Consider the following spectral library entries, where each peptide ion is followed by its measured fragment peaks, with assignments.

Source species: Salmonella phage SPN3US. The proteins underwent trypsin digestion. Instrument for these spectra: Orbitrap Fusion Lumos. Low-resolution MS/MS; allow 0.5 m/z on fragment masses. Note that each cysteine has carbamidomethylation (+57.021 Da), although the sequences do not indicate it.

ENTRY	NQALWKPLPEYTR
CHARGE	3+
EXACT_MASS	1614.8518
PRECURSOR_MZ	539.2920
MZ & relative abundance & label \\
120.2 & 427 &  \\
129.2 & 452 &  \\
130.2 & 125 &  \\
132.2 & 316 &  \\
136.3 & 96 & Imm-Y \\
147.1 & 136 &  \\
157.1 & 102 & y1-H2O \\
159.1 & 443 & Imm-W \\
171.2 & 124 &  \\
175.1 & 150 & y1 \\
183.2 & 137 &  \\
185.2 & 261 &  \\
187.2 & 117 &  \\
189.2 & 91 &  \\
199.2 & 739 &  \\
209.2 & 113 &  \\
211.2 & 135 &  \\
213.2 & 116 &  \\
219.2 & 122 &  \\
226.2 & 260 & b2-NH3 \\
227.2 & 370 &  \\
228.2 & 141 &  \\
243.1 & 348 & b2 \\
244.2 & 171 &  \\
251.2 & 150 &  \\
260.2 & 112 &  \\
280.1 & 117 &  \\
297.2 & 104 & b3-NH3 \\
298.2 & 301 &  \\
300.2 & 88 &  \\
314.2 & 219 & b3 \\
315.2 & 244 &  \\
318.2 & 96 &  \\
333.3 & 314 & y5²⁺ \\
439.2 & 165 & y3 \\
440.2 & 87 &  \\
461.2 & 99 &  \\
482.1 & 106 &  \\
490.3 & 96 &  \\
502.5 & 237 & y8²⁺ \\
521.4 & 84 &  \\
530.6 & 110 &  \\
568.2 & 157 & y4 \\
593.2 & 94 &  \\
621.3 & 87 &  \\
661.3 & 227 &  \\
662.3 & 115 &  \\
665.2 & 568 & y5 \\
666.2 & 311 & y5 M+1 \\
685.6 & 87 &  \\
688.0 & 126 &  \\
705.3 & 300 &  \\
752.3 & 86 &  \\
760.4 & 135 &  \\
790.3 & 119 &  \\
791.3 & 145 &  \\
801.3 & 97 &  \\
851.5 & 91 &  \\
852.3 & 730 &  \\
865.4 & 122 &  \\
875.4 & 999 & y7 \\
876.4 & 733 &  \\
964.4 & 103 &  \\
965.4 & 203 &  \\
//
Est. probability: 0.99

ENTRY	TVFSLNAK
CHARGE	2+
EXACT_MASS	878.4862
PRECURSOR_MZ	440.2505
MZ & relative abundance & label \\
101.2 & 33 &  \\
110.3 & 43 &  \\
120.2 & 101 & Imm-F \\
128.2 & 33 &  \\
129.1 & 80 & y1-H2O \\
130.2 & 22 &  \\
136.1 & 23 &  \\
147.2 & 46 & y1 \\
155.2 & 20 &  \\
173.2 & 999 & a2 \\
174.0 & 20 &  \\
175.2 & 43 &  \\
183.2 & 18 &  \\
201.2 & 188 & b2 \\
207.1 & 17 &  \\
215.2 & 19 &  \\
218.2 & 47 & y2 \\
219.2 & 19 &  \\
223.3 & 26 &  \\
227.2 & 22 &  \\
228.2 & 34 &  \\
231.3 & 17 &  \\
232.3 & 28 &  \\
235.2 & 54 &  \\
245.2 & 70 &  \\
249.2 & 18 &  \\
250.1 & 23 &  \\
251.2 & 26 &  \\
260.2 & 20 &  \\
263.2 & 121 &  \\
273.1 & 45 &  \\
287.2 & 22 &  \\
291.2 & 112 &  \\
298.5 & 18 &  \\
299.2 & 17 &  \\
309.1 & 33 &  \\
315.2 & 84 & y3-NH3 \\
328.2 & 21 &  \\
330.3 & 31 & b3-H2O \\
332.2 & 101 & y3 \\
343.2 & 18 &  \\
345.3 & 47 &  \\
354.8 & 75 &  \\
386.3 & 42 &  \\
404.5 & 25 &  \\
410.4 & 21 &  \\
422.3 & 78 &  \\
423.2 & 21 &  \\
428.3 & 23 & y4-NH3 \\
431.4 & 40 &  \\
445.4 & 79 & y4 \\
458.4 & 213 &  \\
462.3 & 35 &  \\
488.4 & 21 &  \\
490.3 & 19 &  \\
515.3 & 28 & y5-NH3 \\
532.3 & 140 & y5 \\
533.3 & 49 & y5 M+1 \\
571.4 & 274 &  \\
572.3 & 20 &  \\
661.4 & 22 & y6-H2O \\
662.4 & 23 &  \\
679.4 & 538 & y6 \\
680.4 & 32 & y6 M+1 \\
//
Est. probability: 0.99

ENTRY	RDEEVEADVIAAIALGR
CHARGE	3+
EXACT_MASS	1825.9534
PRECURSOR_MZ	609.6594
MZ & relative abundance & label \\
110.1 & 273 &  \\
120.0 & 999 &  \\
129.1 & 423 & a1 \\
136.1 & 672 &  \\
147.2 & 301 &  \\
157.2 & 252 &  \\
171.1 & 187 &  \\
175.1 & 226 & y1 \\
183.2 & 213 &  \\
185.2 & 401 &  \\
186.1 & 198 &  \\
187.1 & 202 &  \\
197.1 & 180 &  \\
199.2 & 212 &  \\
213.1 & 237 &  \\
215.2 & 211 &  \\
219.1 & 362 &  \\
229.1 & 212 &  \\
249.1 & 233 &  \\
260.3 & 189 &  \\
284.1 & 292 &  \\
298.2 & 220 &  \\
313.2 & 182 &  \\
331.2 & 231 &  \\
345.2 & 183 & y3 \\
355.2 & 192 &  \\
367.2 & 213 &  \\
369.2 & 184 &  \\
397.2 & 331 &  \\
416.2 & 229 & y4 \\
424.2 & 232 &  \\
425.1 & 234 &  \\
496.2 & 401 &  \\
510.3 & 217 &  \\
511.3 & 197 &  \\
529.2 & 260 & y5 \\
538.3 & 208 &  \\
574.5 & 206 &  \\
575.2 & 183 &  \\
580.3 & 351 &  \\
581.3 & 406 &  \\
591.2 & 290 &  \\
592.1 & 206 &  \\
600.2 & 405 & y6 \\
603.5 & 270 & parent-H2O³⁺ \\
643.5 & 231 &  \\
644.4 & 203 &  \\
671.3 & 541 & y7 \\
679.3 & 207 &  \\
680.3 & 211 &  \\
681.1 & 372 &  \\
696.1 & 207 &  \\
709.2 & 327 &  \\
710.2 & 228 &  \\
754.7 & 262 &  \\
756.4 & 205 &  \\
757.4 & 277 &  \\
758.3 & 254 &  \\
784.4 & 197 & y8 \\
822.2 & 231 &  \\
870.6 & 206 &  \\
941.5 & 207 &  \\
944.3 & 453 & b8 \\
1043.3 & 292 & b9 \\
//
Est. probability: 0.99

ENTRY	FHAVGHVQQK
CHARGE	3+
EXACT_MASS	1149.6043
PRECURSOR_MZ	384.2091
MZ & relative abundance & label \\
101.1 & 83 &  \\
110.1 & 999 & Imm-H \\
111.2 & 88 &  \\
120.1 & 655 & Imm-F \\
121.2 & 93 &  \\
129.2 & 672 & y1-H2O \\
130.2 & 284 &  \\
143.2 & 322 & b2²⁺ \\
147.1 & 206 & y1 \\
156.2 & 126 &  \\
158.1 & 121 &  \\
166.1 & 243 &  \\
167.1 & 123 &  \\
171.1 & 138 &  \\
181.2 & 148 &  \\
195.1 & 205 &  \\
199.2 & 591 &  \\
209.1 & 246 &  \\
212.1 & 235 &  \\
227.2 & 206 &  \\
228.2 & 157 &  \\
237.5 & 224 &  \\
238.3 & 123 &  \\
239.1 & 119 &  \\
240.1 & 196 &  \\
244.2 & 101 &  \\
251.9 & 342 & y4²⁺ \\
254.2 & 81 &  \\
257.1 & 419 &  \\
258.2 & 261 &  \\
268.1 & 310 &  \\
269.1 & 94 &  \\
271.2 & 456 &  \\
275.1 & 129 & y2 \\
285.1 & 630 & b2 \\
286.2 & 176 &  \\
294.2 & 196 &  \\
311.4 & 184 &  \\
318.2 & 91 &  \\
320.3 & 137 & y5²⁺ \\
325.4 & 232 & b6²⁺ \\
335.5 & 316 & y9³⁺ or b9³⁺ \\
337.2 & 90 &  \\
348.6 & 189 & y6²⁺ \\
349.3 & 135 &  \\
356.2 & 170 & b3 \\
365.3 & 451 &  \\
366.2 & 131 &  \\
367.3 & 116 &  \\
370.5 & 103 &  \\
393.2 & 106 &  \\
398.4 & 86 & y7²⁺ \\
403.2 & 95 & y3 \\
422.1 & 102 &  \\
429.5 & 81 &  \\
433.9 & 102 & y8²⁺ \\
464.2 & 98 &  \\
502.3 & 317 & y4 \\
503.2 & 150 &  \\
512.2 & 87 & b5 \\
513.2 & 93 &  \\
542.3 & 144 &  \\
696.4 & 138 & y6 \\
697.3 & 103 &  \\
//
Est. probability: 0.99